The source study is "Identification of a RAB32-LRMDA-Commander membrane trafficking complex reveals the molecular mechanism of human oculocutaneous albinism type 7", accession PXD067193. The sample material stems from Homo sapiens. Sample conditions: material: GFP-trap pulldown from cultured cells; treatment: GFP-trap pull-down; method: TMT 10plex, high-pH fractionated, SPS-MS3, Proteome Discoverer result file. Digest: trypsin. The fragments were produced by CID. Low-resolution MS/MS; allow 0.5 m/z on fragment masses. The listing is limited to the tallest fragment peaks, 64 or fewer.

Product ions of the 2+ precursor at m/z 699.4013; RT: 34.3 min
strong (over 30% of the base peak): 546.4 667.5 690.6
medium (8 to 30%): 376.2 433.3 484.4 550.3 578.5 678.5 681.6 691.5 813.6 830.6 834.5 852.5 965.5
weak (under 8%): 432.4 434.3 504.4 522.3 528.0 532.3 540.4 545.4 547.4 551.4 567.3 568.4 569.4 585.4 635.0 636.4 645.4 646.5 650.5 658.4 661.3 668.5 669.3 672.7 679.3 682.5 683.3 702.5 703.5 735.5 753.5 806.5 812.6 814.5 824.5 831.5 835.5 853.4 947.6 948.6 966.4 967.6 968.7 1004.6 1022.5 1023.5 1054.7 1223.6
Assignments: y1 +K[+229.1629] at 376.2; y2 +G at 433.3; y3 +L at 546.4; y4 +V at 645.4; y5 +G at 702.5; y6 +Q at 830.6; y7 +H at 967.6; y7++ at 484.4; y8 +S at 1054.7; y8++ at 528.0; y9++ +T at 578.5; y10++ +L at 635.0; b5 at 568.4; b7 +QG at 753.5; b8 +V at 852.5; b9 +L at 965.5; b10 +G at 1022.5; y6-NH3 at 813.6; b5-H2O at 550.3; b6-H2O at 678.5; b7-H2O at 735.5; b8-H2O at 834.5; b9-H2O at 947.6; a8 at 824.5; parent-H2O++ at 690.6; y2 isotope at 434.3; y3 isotope at 547.4; b5-H2O isotope at 551.4; b5 isotope at 569.4; y4 isotope at 646.5; y5 isotope at 703.5; y6-NH3 isotope at 814.5; y6 isotope at 831.5; b8 isotope at 853.4; b9 isotope at 966.4; y7 isotope at 968.7; b10 isotope at 1023.5
Potential peptides:
1. ELTSHQGVLGK[+229.1629] (secure, 99%)
Modified residues: a TMT 6/10/11-plex tag on K11
Formula: C58[13C]4H105N16[15N]O19
Monoisotopic mass: 1396.7877 Da
Bonds covered: 10 of 10
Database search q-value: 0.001
Protein's organism: Homo sapiens
Order not fixed by the main ion series: none